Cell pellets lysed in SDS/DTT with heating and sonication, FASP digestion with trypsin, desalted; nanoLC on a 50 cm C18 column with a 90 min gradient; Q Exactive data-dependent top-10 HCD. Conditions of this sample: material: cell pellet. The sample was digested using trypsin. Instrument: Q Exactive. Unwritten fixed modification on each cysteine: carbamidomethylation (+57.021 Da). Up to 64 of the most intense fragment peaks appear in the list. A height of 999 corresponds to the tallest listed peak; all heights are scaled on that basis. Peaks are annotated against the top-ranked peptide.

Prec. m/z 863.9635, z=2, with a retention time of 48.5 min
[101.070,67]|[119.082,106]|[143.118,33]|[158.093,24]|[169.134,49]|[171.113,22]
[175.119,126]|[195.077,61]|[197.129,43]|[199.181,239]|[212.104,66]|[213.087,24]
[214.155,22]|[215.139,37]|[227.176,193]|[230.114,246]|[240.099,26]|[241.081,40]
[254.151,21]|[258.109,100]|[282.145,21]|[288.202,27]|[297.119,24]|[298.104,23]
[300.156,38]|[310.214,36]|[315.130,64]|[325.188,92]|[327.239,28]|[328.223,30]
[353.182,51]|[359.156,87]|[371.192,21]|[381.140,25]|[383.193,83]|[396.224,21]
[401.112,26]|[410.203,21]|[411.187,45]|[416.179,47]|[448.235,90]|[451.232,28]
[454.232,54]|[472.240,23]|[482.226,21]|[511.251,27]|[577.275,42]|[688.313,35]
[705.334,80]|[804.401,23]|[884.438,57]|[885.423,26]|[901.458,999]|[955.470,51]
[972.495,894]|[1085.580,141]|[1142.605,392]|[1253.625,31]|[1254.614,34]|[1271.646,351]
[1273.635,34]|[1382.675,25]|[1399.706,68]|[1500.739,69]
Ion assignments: 175.119 [y1]; 288.202 [y2]; 448.235 [y3]; 577.275 [y4]; 705.334 [y5]; 804.401 [y6]; 901.458 [y7]; 451.232 [y7 2+]; 972.495 [y8]; 1085.580 [y9]; 1142.605 [y10]; 1271.646 [y11]; 1399.706 [y12]; 1500.739 [y13]; 227.176 [b2]; 328.223 [b3]; 158.093 [y1-NH3]; 688.313 [y5-NH3]; 884.438 [y7-NH3]; 955.470 [y8-NH3]; 1253.625 [y11-H2O]; 1254.614 [y11-NH3]; 1382.675 [y12-NH3]; 310.214 [b3-H2O]; 199.181 [a2]; 143.118 [internal GI-CO]; 169.134 [internal PV-CO]; 171.113 [internal GI]; 197.129 [internal PV]; 212.104 [internal TQ-H2O]; 215.139 [internal LT]; 230.114 [internal TQ]; 240.099 [internal QE-H2O]; 258.109 [internal QE]; 282.145 [internal EGI-H2O]; 297.119 [internal QEG-H2O]; 300.156 [internal EGI]; 315.130 [internal QEG]; 325.188 [internal PVQ]; 359.156 [internal TQE]; 371.192 [internal EGIA]; 396.224 [internal APVQ]; 416.179 [internal TQEG]; 454.232 [internal PVQE]; 472.240 [internal LTQE]; 101.070 [immonium Q]
Top hit: LLTQEGIAPVQECIR (prob. 99%)
Elemental formula: C74H127N21O24S
Mass error: +2.4 ppm
Backbone bonds with an ion: 13 of 14
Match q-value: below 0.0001
Source protein: SCP domain-containing protein (HMPREF9195_00372, A0AA87NRP1)
Measured neutral mass: 1725.912 Da